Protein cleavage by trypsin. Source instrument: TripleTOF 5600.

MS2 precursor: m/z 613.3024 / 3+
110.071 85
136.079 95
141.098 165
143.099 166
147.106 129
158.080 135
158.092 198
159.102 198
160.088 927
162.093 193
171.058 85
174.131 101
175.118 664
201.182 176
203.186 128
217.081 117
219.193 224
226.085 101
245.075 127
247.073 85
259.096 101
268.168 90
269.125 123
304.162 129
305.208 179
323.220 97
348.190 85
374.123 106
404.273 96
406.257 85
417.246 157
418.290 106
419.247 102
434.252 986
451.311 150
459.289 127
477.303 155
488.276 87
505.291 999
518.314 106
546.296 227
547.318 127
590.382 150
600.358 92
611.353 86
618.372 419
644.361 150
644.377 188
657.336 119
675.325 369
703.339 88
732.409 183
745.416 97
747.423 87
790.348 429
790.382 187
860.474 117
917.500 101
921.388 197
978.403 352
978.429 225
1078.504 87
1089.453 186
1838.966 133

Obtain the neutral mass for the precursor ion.
It is 1836.885 Da, since (m/z − 1.00728) × 3 gives that value.

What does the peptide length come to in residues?
Peptide length = 13 residues.

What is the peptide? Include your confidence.
(itraq8)-EAINQGMDEELER
Reliability: secure, 99%
Runners-up: -

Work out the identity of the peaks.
{"y1-NH3+": 158.092, "y1+": 175.118, "int(DE-CO)": 217.081, "int(DE)": 245.075, "int(MD)": 247.073, "y2+": 304.162, "a1+": 406.257, "y3+": 417.246, "b1+": 434.252, "a2+": 477.303, "b2+": 505.291, "y4+": 546.296, "a3+": 590.382, "b3-H2O+": 600.358, "b3+": 618.372, "y5+": 675.325, "b4+": 732.409, "y6+": 790.348, "b5+": 860.474, "b6+": 917.500, "y7+": 921.388, "y8+": 978.429, "y9-NH3+": 1089.453}

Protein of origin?
Pyruvate dehydrogenase E1 component subunit beta, mitochondrial (Pdhb, Q9D051), residues 37 to 49.